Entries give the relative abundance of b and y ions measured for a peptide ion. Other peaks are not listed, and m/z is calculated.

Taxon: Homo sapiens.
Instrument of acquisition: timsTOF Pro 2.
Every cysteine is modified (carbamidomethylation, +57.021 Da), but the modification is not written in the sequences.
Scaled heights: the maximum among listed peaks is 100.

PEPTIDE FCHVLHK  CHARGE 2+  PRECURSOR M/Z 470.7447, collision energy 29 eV
1) 284.17,57% y2
2) 397.26,32% y3
3) 445.17,60% b3
4) 496.32,59% y4
5) 544.23,100% b4
6) 633.38,42% y5
7) 657.32,70% b5

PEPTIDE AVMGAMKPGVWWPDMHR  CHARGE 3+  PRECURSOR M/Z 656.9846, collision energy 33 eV
1) 312.18,32% y2
2) 328.15,8% y5++
3) 359.17,28% b4
4) 443.22,53% y3
5) 514.23,22% y7++
6) 558.25,28% y4
7) 561.25,7% b6
8) 640.80,32% y10++
9) 655.30,100% y5
10) 657.83,8% b12++
11) 704.85,18% y11++
12) 706.35,35% b13++
13) 763.87,28% b14++
14) 770.37,17% y12++
15) 834.40,38% y14++
16) 841.38,7% y6
17) 899.92,36% y15++
18) 942.49,14% b10
19) 1027.46,24% y7
20) 1128.57,17% b11
21) 1183.55,26% y9
22) 1280.60,38% y10
23) 1314.65,10% b12
24) 1539.73,7% y12

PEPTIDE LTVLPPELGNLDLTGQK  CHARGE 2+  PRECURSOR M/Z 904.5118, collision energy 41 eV
1) 215.14,8% b2
2) 314.21,65% b3
3) 332.19,31% y3
4) 427.29,39% b4
5) 433.24,19% y4
6) 524.34,24% b5
7) 546.32,7% y5
8) 661.35,20% y6
9) 750.44,9% b7
10) 863.52,41% b8
11) 888.48,7% y8
12) 920.55,20% b9
13) 945.50,29% y9
14) 1058.58,39% y10
15) 1187.63,32% y11
16) 1262.70,26% b12
17) 1284.68,19% y12
18) 1381.73,100% y13
19) 1494.82,9% y14

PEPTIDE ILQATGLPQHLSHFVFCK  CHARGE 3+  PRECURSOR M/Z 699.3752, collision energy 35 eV
1) 227.18,11% b2
2) 307.14,83% y2
3) 355.23,20% b3
4) 426.27,24% b4
5) 454.21,36% y3
6) 519.27,62% y8++
7) 527.32,100% b5
8) 553.28,61% y4
9) 587.79,55% y9++
10) 651.82,88% y10++
11) 697.42,43% b7
12) 700.35,90% y5
13) 700.35,65% y11++
14) 756.89,34% y12++
15) 785.40,22% y13++
16) 835.93,34% y14++
17) 837.41,71% y6
18) 871.45,65% y15++
19) 924.44,27% y7
20) 935.48,78% y16++
21) 1037.52,28% y8
22) 1174.58,22% y9
23) 1399.69,44% y11

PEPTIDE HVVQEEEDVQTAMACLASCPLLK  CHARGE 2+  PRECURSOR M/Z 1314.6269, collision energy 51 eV
1) 464.26,50% b4
2) 470.33,65% y4
3) 630.36,75% y5
4) 851.39,81% b7
5) 966.42,19% b8
6) 1061.55,79% y9
7) 1065.48,90% b9
8) 1132.59,60% y10
9) 1263.63,21% y11
10) 1567.71,100% b14

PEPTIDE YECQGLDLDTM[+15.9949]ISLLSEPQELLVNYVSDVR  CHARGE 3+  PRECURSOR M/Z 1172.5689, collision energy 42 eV
1) 274.19,55% y2
2) 453.14,21% b3
3) 476.25,54% y4
4) 476.25,51% y8++
5) 575.31,88% y5
6) 581.20,52% b4
7) 638.22,12% b5
8) 653.85,100% y11++
9) 717.88,38% y12++
10) 738.38,49% y6
11) 751.31,50% b6
12) 766.41,57% y13++
13) 830.93,21% y14++
14) 852.42,71% y7
15) 866.33,11% b7
16) 874.45,46% y15++
17) 930.99,99% y16++
18) 951.49,79% y8
19) 979.42,38% b8
20) 987.53,60% y17++
21) 1031.05,39% y18++
22) 1064.57,11% y9
23) 1094.45,53% b9
24) 1177.66,46% y10
25) 1269.14,34% y22++
26) 1306.70,37% y11
27) 1325.69,58% y23++
28) 1342.53,21% b11
29) 1383.20,54% y24++
30) 1455.61,23% b12
31) 1531.81,10% y13
32) 1542.65,11% b13
33) 1655.73,26% b14
34) 1660.85,10% y14

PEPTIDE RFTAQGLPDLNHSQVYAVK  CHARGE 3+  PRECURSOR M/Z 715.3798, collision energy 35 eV
1) 246.18,17% y2
2) 317.22,40% y3
3) 331.17,32% b6++
4) 466.25,35% y8++
5) 476.26,19% b4
6) 480.28,16% y4
7) 523.27,43% y9++
8) 579.35,7% y5
9) 579.82,54% y10++
10) 604.32,28% b5
11) 661.34,100% b6
12) 675.85,28% b12++
13) 685.86,43% y12++
14) 719.37,32% b13++
15) 774.43,65% b7
16) 783.39,22% b14++
17) 794.44,53% y7
18) 832.93,22% b15++
19) 914.46,57% b16++
20) 931.50,22% y8
21) 949.98,20% b17++
22) 986.51,17% b9
23) 999.51,20% b18++
24) 1045.54,28% y9
25) 1099.59,49% b10
26) 1213.63,29% b11
27) 1370.71,32% y12

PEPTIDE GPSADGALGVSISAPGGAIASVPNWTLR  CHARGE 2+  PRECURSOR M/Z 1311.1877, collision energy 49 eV
1) 428.18,44% b5
2) 556.24,40% b7
3) 575.33,18% y4
4) 786.43,100% y6
5) 825.41,19% b10
6) 972.53,16% y8
7) 1438.78,16% y14
8) 1465.73,73% b18
9) 1578.81,71% b19

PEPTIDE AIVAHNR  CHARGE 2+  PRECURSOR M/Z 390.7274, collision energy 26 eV
1) 289.16,50% y2
2) 426.22,41% y3
3) 497.26,45% y4
4) 596.33,100% y5
5) 709.41,12% y6

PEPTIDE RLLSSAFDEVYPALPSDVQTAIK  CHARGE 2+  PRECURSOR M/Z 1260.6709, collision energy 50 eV
1) 659.41,82% y6
2) 775.45,37% b7
3) 890.47,100% b8
4) 958.52,15% y9
5) 1239.69,58% y12
6) 1630.87,32% y15

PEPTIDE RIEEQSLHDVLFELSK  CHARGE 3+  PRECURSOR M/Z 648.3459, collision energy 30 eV
1) 328.67,60% b5++
2) 347.23,16% y3
3) 399.24,17% b3
4) 476.27,23% y4
5) 497.26,17% b8++
6) 528.28,39% b4
7) 544.29,42% y9++
8) 554.77,88% b9++
9) 600.83,100% y10++
10) 604.31,86% b10++
11) 623.34,20% y5
12) 656.34,17% b5
13) 660.85,58% b11++
14) 734.38,33% b12++
15) 736.42,8% y6
16) 743.37,8% b6
17) 798.90,20% b13++
18) 835.49,24% y7
19) 856.45,52% b7
20) 898.96,20% b15++
21) 950.52,39% y8
22) 1087.58,8% y9

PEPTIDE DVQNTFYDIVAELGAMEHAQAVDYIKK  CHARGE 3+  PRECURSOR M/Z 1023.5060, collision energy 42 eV
1) 343.16,46% b3
2) 551.36,48% y4
3) 558.25,57% b5
4) 651.35,49% y11++
5) 666.38,39% y5
6) 780.90,62% y14++
7) 836.49,11% y7
8) 937.48,49% y17++
9) 1096.49,11% b9
10) 1101.07,24% y20++
11) 1182.60,100% y21++
12) 1256.13,29% y22++
13) 1363.68,53% y24++
14) 1427.71,26% y25++

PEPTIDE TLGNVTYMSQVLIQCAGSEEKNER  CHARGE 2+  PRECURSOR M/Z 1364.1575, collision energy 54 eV
1) 948.44,48% y8
2) 1179.51,100% y10
3) 1307.56,40% y11
4) 1307.67,96% b12
5) 1420.65,40% y12